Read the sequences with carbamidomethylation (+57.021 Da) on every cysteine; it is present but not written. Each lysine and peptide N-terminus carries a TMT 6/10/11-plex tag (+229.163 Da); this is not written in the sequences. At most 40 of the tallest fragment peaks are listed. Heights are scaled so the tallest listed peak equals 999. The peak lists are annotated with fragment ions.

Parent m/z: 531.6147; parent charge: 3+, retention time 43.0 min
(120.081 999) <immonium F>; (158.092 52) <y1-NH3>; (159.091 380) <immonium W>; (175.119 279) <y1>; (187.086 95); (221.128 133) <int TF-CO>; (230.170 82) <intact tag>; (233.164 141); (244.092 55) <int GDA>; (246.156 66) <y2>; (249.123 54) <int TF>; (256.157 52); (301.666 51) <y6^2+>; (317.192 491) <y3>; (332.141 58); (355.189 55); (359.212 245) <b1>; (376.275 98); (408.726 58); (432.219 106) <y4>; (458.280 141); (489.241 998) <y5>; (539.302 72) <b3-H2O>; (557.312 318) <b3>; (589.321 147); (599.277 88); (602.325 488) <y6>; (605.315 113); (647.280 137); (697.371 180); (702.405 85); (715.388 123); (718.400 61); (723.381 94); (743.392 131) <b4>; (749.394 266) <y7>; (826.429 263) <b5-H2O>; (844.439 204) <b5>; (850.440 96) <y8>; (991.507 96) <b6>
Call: EPTWTFIGDAAR (very high)
Chemical formula: C70[13C]4H110N17[15N]O21
Calculated mass: 1591.8197 Da
Precursor mass error: +1.6 ppm
Measured neutral mass: 1591.822 Da
Order not fixed by the main ion series: P2-T3

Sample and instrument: The sample was prepared from Oceanidesulfovibrio marinus. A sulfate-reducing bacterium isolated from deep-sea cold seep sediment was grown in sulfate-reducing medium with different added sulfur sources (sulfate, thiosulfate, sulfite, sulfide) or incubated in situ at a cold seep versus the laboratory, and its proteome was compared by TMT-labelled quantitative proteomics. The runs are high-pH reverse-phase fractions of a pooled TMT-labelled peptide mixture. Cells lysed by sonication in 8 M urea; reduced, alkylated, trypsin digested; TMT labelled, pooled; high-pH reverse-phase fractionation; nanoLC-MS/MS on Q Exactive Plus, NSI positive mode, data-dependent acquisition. Sample details: run type: fraction series; strain: CS1; material: cells. Cleaved with trypsin. Note that the data were acquired on Q Exactive Plus with HCD fragmentation.